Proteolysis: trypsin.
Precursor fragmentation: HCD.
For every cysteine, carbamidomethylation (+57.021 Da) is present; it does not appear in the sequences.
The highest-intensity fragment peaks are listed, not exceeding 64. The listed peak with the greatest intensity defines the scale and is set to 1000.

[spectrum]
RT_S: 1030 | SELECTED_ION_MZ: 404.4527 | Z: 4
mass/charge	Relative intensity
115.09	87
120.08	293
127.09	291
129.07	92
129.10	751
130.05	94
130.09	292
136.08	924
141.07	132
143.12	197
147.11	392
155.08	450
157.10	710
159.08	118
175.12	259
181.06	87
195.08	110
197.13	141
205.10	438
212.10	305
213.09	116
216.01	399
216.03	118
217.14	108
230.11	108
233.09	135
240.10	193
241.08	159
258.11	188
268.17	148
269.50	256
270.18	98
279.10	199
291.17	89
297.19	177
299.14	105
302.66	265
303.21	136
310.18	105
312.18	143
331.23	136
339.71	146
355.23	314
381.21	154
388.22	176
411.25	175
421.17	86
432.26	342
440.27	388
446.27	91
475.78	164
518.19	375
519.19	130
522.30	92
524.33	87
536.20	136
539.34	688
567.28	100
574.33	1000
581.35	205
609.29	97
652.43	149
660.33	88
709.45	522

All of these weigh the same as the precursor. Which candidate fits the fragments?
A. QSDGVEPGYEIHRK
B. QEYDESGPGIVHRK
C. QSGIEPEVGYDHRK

Answer: B, QEYDESGPGIVHRK. Matches (b and y ions) = 3 for A, 14 for B and 3 for C.

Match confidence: confident, 99%
What each peak is: 129.10: y(1)-18, 130.09: y(1)-17, 136.08: imm. Y, 147.11: y(1), 212.10: internal-GPG, 230.11: a(2), 240.10: b(2)-18, 241.08: b(2)-17, 258.11: b(2), 268.17: internal-PGI, 269.50: y(7)^3, 270.18: y(4)^2, 299.14: internal-SGPG, 303.21: y(2), 355.23: y(6)^2, 421.17: b(3), 432.26: y(8)^2, 440.27: y(3), 475.78: y(9)^2, 518.19: b(4)-18, 536.20: b(4), 539.34: y(4), 652.43: y(5), 709.45: y(6)